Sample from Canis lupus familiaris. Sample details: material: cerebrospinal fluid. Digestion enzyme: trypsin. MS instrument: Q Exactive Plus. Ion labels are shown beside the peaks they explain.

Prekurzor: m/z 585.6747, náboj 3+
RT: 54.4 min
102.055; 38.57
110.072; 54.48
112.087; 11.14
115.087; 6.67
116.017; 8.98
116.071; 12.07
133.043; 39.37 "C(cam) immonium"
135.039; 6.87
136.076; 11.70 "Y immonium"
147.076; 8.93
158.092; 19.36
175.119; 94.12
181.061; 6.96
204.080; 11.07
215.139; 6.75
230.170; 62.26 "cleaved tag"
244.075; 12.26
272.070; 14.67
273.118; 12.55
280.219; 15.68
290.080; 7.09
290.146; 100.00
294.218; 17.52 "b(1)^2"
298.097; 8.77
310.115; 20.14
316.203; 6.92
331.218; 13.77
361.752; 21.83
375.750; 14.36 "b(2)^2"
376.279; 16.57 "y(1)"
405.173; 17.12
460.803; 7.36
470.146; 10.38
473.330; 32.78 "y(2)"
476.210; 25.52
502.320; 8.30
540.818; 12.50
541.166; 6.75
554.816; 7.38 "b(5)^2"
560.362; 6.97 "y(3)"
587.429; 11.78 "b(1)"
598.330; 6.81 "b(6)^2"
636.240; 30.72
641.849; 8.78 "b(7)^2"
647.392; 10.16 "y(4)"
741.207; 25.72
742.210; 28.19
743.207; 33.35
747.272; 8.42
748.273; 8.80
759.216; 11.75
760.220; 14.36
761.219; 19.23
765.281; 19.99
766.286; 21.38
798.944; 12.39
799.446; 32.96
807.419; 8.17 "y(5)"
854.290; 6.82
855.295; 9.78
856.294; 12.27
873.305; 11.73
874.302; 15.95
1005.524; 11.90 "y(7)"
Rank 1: [+229.1629]-K[+229.1629]YPTC[+57.0215]SSPK[+229.1629], 0.90
Modifications: a TMT 6/10/11-plex tag on the N-terminus, a TMT 6/10/11-plex tag on K1, carbamidomethylation on C5 and a TMT 6/10/11-plex tag on K9; Theoretical neutral mass: 1754.0005 Da; Precursor mass error: +1.0 ppm; Explained intensity: 22%; Backbone bonds with an ion: 7 of 8; Residues the ladder does not order: P3-T4